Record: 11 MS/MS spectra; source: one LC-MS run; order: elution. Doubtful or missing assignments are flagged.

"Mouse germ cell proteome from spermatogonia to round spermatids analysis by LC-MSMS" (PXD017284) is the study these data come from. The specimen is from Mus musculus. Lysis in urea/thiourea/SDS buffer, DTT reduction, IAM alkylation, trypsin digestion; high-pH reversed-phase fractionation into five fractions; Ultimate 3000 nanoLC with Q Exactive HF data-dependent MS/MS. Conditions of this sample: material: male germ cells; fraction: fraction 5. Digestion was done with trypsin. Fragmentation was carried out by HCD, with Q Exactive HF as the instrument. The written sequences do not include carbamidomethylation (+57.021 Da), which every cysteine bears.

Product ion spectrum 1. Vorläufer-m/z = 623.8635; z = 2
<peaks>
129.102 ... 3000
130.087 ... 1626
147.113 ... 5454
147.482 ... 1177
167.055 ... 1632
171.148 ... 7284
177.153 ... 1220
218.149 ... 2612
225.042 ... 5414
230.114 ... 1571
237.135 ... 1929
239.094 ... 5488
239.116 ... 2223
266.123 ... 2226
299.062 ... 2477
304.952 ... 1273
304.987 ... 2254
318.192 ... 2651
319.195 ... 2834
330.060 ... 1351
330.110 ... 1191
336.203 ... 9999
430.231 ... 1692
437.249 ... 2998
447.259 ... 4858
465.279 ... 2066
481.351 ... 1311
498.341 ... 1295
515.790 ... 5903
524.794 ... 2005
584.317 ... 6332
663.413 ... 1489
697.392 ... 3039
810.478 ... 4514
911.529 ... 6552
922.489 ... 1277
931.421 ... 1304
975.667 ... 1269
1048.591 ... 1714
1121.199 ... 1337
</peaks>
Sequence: VVHTILHQTAK
Confidence in the match: 0.99
Modified residues: none
Formula: C56H95N17O15
Theoretical neutral mass: 1245.7194 Da
Share of listed intensity explained: 72%
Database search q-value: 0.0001
Taxon: Mus musculus
Observed mass: 1245.712 Da
Peak assignments: 129.102 = y1-H2O, 130.087 = y1-NH3, 147.113 = y1, 171.148 = a2, 218.149 = y2, 230.114 = internal-QT, 237.135 = internal-VH, 266.123 = internal-HQ, 318.192 = b3-H2O, 319.195 = y3, 336.203 = b3, 430.231 = y4-NH3, 437.249 = b4, 447.259 = y4, 465.279 = internal-HTIL, 515.790 = y9-H2O++, 524.794 = y9++, 584.317 = y5, 663.413 = b6, 697.392 = y6, 810.478 = y7, 911.529 = y8, 1048.591 = y9

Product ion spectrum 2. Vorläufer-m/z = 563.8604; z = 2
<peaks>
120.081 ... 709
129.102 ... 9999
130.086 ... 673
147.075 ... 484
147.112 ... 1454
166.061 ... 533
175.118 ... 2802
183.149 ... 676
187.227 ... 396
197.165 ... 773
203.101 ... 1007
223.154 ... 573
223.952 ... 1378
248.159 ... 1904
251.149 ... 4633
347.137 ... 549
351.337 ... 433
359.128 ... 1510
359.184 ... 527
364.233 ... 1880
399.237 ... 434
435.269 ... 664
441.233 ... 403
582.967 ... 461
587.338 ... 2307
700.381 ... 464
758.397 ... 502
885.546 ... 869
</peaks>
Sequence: KLAVKPIETK
Confidence in the match: 0.90
Modified residues: none
Formula: C52H95N13O14
Theoretical neutral mass: 1125.7121 Da
Share of listed intensity explained: 45%
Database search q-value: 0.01
Taxon: Mus musculus
Observed mass: 1125.706 Da
Peak assignments: 129.102 = y1-H2O, 130.086 = y1-NH3, 147.112 = y1, 248.159 = y2, 399.237 = y7-NH3++, 587.338 = y5, 885.546 = y8

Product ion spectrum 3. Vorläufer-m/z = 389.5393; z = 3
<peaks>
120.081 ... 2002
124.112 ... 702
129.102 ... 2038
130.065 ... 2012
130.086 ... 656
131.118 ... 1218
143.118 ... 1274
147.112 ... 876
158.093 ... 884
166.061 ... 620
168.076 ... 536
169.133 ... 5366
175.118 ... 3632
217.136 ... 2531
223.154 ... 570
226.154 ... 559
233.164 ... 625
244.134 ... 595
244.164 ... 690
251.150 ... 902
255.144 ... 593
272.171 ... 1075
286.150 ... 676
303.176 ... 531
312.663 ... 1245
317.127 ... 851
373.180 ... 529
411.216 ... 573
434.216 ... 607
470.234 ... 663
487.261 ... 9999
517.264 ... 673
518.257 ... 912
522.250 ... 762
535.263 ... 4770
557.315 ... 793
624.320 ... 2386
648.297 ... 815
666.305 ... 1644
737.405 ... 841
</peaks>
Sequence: IQGMLHPNTR
Confidence in the match: 0.90
Modified residues: none
Formula: C49H83N17O14S
Theoretical neutral mass: 1165.6026 Da
Share of listed intensity explained: 38%
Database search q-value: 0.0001
Taxon: Mus musculus
Observed mass: 1165.596 Da
Peak assignments: 158.093 = y1-NH3, 175.118 = y1, 244.134 = y4++, 312.663 = y5++, 317.127 = internal-QGM, 373.180 = y3-NH3, 470.234 = y4-NH3, 487.261 = y4, 518.257 = y9-H2O++, 624.320 = y5, 737.405 = y6

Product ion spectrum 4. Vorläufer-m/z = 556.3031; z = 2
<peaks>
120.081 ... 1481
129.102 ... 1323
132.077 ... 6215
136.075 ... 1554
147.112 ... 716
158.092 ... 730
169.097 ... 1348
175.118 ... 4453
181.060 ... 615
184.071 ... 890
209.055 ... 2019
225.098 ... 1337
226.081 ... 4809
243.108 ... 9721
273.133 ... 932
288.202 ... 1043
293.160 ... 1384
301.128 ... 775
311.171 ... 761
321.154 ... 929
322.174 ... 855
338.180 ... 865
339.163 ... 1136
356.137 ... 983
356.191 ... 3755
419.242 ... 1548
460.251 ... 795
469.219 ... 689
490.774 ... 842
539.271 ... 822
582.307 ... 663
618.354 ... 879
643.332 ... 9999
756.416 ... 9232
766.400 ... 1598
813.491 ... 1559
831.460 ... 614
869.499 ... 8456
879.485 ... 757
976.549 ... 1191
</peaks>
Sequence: NQLISHMLR
Confidence in the match: 0.99
Modified residues: none
Formula: C47H82N16O13S
Theoretical neutral mass: 1110.5968 Da
Share of listed intensity explained: 68%
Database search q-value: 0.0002
Taxon: Mus musculus
Observed mass: 1110.592 Da
Peak assignments: 158.092 = y1-NH3, 175.118 = y1, 225.098 = b2-H2O, 226.081 = b2-NH3, 243.108 = b2, 288.202 = y2, 322.174 = y5++, 338.180 = b3-H2O, 339.163 = b3-NH3, 356.137 = internal-SHM, 356.191 = b3, 419.242 = y3, 469.219 = internal-ISHM, 490.774 = y8-NH3++, 539.271 = y4-NH3, 643.332 = y5, 756.416 = y6, 869.499 = y7

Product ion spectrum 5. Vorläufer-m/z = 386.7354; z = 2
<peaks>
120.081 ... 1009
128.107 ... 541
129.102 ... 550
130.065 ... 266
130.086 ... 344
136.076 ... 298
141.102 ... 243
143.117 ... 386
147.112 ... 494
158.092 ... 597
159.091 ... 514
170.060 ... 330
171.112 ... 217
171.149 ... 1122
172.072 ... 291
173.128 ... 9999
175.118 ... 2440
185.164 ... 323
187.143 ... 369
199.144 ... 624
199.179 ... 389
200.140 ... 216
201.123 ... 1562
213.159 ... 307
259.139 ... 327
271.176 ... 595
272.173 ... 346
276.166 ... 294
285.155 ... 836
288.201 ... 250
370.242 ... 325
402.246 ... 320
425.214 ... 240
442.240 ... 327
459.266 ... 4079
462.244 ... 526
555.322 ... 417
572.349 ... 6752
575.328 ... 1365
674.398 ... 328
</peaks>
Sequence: SLIINGR
Confidence in the match: 0.35
Close rivals: SLLLNGR - 0.35
The sequence fits with Ile and with Leu.
Observed mass: 771.456 Da
Peak assignments, taking the likeliest candidate: 158.092 = y1-NH3, 172.072 = internal-NG, 173.128 = a2, 175.118 = y1, 201.123 = b2, 285.155 = internal-ING, 442.240 = y4-NH3, 459.266 = y4, 555.322 = y5-NH3, 572.349 = y5

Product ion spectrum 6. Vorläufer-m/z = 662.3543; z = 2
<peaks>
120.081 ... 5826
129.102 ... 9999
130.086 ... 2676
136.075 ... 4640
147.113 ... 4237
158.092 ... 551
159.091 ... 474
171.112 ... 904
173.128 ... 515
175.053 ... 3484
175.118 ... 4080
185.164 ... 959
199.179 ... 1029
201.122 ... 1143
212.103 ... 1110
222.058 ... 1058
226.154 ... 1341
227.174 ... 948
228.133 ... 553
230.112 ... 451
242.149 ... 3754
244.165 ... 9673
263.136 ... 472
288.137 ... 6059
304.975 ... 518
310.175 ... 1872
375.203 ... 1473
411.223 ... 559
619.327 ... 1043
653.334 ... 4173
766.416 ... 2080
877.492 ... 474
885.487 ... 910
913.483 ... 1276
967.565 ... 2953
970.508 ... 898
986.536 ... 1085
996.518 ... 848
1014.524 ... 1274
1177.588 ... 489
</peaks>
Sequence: RGPAGVDIFTYK
Confidence in the match: 0.99
Modified residues: none
Formula: C61H94N16O17
Theoretical neutral mass: 1322.6983 Da
Share of listed intensity explained: 50%
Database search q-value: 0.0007
Observed mass: 1322.694 Da
Peak assignments: 120.081 = immonium F, 129.102 = y1-H2O, 130.086 = y1-NH3, 136.075 = immonium Y, 147.113 = y1, 228.133 = internal-AGV, 310.175 = y2, 375.203 = b8-NH3++, 411.223 = y3, 653.334 = b7, 766.416 = b8, 885.487 = a9, 913.483 = b9, 986.536 = a10, 996.518 = b10-H2O, 1014.524 = b10, 1177.588 = b11

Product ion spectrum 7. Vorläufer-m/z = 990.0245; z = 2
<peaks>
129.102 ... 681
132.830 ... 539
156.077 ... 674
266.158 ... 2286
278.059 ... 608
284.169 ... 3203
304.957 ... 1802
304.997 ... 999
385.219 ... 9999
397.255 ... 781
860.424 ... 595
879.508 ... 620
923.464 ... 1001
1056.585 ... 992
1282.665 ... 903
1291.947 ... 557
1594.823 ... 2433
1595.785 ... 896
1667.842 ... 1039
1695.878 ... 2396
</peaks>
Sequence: RLDPSKYPVPENWLHK
Confidence in the match: 0.90
Modified residues: none
Formula: C92H139N25O24
Theoretical neutral mass: 1978.0425 Da
Share of listed intensity explained: 75%
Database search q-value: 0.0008
Taxon: Mus musculus
Observed mass: 1978.034 Da
Peak assignments: 129.102 = y1-H2O, 266.158 = y2-H2O, 284.169 = y2, 385.219 = b3, 397.255 = y3, 923.464 = y7, 1056.585 = b9, 1282.665 = b11, 1594.823 = y13, 1695.878 = b14

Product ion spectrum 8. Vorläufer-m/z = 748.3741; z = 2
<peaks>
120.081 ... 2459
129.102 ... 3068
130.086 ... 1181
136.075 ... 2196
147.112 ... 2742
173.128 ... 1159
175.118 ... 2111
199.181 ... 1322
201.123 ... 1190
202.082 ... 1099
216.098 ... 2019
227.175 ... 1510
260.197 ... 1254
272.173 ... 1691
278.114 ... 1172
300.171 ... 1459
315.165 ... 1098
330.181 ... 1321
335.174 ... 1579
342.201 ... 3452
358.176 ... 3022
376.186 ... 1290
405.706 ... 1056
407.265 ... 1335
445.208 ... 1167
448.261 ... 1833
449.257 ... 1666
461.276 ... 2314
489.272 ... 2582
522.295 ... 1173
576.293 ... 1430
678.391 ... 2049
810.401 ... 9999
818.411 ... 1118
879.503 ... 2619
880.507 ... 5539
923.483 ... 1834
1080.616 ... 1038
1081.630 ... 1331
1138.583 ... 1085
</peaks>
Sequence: [-17.0265]-QFVSQLPHMQAAR
Confidence in the match: 0.99
Modified residues: cyclisation to pyroglutamate on the N-terminus
Formula: C66H102N20O18S
Theoretical neutral mass: 1494.7402 Da
Share of listed intensity explained: 35%
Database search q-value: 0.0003
Taxon: Mus musculus
Observed mass: 1494.734 Da
Peak assignments: 120.081 = immonium F, 175.118 = y1, 300.171 = y3-NH3, 315.165 = internal-VSQ, 330.181 = a3, 358.176 = b3, 405.706 = y7++, 445.208 = b4, 576.293 = y5, 810.401 = y7, 923.483 = y8, 1138.583 = y10

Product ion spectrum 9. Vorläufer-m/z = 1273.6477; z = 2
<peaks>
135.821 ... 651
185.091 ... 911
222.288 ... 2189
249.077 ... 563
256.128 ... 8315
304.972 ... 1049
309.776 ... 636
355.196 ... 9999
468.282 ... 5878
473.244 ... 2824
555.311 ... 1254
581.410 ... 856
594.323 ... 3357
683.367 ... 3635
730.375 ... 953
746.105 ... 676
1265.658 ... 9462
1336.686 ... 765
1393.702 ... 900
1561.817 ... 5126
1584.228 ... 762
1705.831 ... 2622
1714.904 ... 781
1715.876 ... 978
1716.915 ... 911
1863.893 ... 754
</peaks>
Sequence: [+42.0106]-AAAVLSGASAGSPAGAPGGPGGLSAVGSGPR
Confidence in the match: 0.90
Modified residues: acetylation on the N-terminus
Formula: C107H176N34O38
Theoretical neutral mass: 2545.2885 Da
Share of listed intensity explained: 85%
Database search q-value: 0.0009
Taxon: Mus musculus
Observed mass: 2545.281 Da
Peak assignments: 185.091 = b2, 256.128 = b3, 355.196 = b4, 468.282 = b5, 473.244 = y5, 555.311 = b6, 594.323 = b7-H2O, 683.367 = b8, 730.375 = y8, 1265.658 = y15, 1336.686 = y16, 1393.702 = y17, 1561.817 = y19, 1705.831 = y21, 1863.893 = y23

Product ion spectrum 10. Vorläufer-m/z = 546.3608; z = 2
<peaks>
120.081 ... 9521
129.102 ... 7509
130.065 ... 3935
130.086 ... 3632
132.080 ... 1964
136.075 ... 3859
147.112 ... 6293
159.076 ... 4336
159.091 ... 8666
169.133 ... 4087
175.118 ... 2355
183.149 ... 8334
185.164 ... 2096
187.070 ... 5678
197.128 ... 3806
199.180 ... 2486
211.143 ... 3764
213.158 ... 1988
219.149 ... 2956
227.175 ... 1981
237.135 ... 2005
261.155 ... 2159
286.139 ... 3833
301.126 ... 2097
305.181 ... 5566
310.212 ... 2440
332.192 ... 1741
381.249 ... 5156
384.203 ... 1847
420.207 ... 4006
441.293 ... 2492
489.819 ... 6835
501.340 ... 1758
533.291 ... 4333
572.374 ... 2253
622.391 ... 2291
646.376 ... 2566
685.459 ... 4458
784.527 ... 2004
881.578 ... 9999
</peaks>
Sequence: LPPVLAIQLK
Confidence in the match: 0.99
Modified residues: none
Formula: C53H94N12O12
Theoretical neutral mass: 1090.7114 Da
Share of listed intensity explained: 44%
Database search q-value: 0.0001
Taxon: Mus musculus
Observed mass: 1090.707 Da
Peak assignments: 129.102 = y1-H2O, 130.086 = y1-NH3, 147.112 = y1, 183.149 = a2, 211.143 = b2, 310.212 = internal-PVL, 381.249 = internal-PVLA, 441.293 = y8++, 489.819 = y9++, 501.340 = y4, 572.374 = y5, 622.391 = internal-PVLAIQ, 685.459 = y6, 784.527 = y7, 881.578 = y8

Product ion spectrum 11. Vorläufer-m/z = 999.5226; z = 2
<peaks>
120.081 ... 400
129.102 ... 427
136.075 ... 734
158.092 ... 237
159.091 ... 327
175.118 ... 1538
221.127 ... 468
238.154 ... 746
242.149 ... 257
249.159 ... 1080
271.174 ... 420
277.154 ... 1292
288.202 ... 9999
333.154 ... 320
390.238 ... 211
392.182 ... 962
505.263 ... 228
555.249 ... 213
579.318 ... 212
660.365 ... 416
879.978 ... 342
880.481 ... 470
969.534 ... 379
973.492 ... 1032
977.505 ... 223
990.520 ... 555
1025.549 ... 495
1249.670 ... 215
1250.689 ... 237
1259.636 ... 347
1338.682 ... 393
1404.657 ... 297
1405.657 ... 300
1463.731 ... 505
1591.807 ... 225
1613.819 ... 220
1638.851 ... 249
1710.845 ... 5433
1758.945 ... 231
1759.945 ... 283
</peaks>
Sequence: YILQGFFRPSETVGDLR
Confidence in the match: 0.90
Modified residues: none
Formula: C92H140N24O26
Theoretical neutral mass: 1997.0371 Da
Share of listed intensity explained: 78%
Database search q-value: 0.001
Taxon: Mus musculus
Observed mass: 1997.031 Da
Peak assignments: 120.081 = immonium F, 136.075 = immonium Y, 158.092 = y1-NH3, 175.118 = y1, 242.149 = internal-LQ, 249.159 = a2, 271.174 = y2-NH3, 277.154 = b2, 288.202 = y2, 333.154 = internal-QGF, 390.238 = b3, 660.365 = y6, 973.492 = y9, 990.520 = p-H2O++, 1025.549 = b8, 1259.636 = y11-NH3, 1338.682 = b11, 1463.731 = y13-NH3, 1710.845 = b15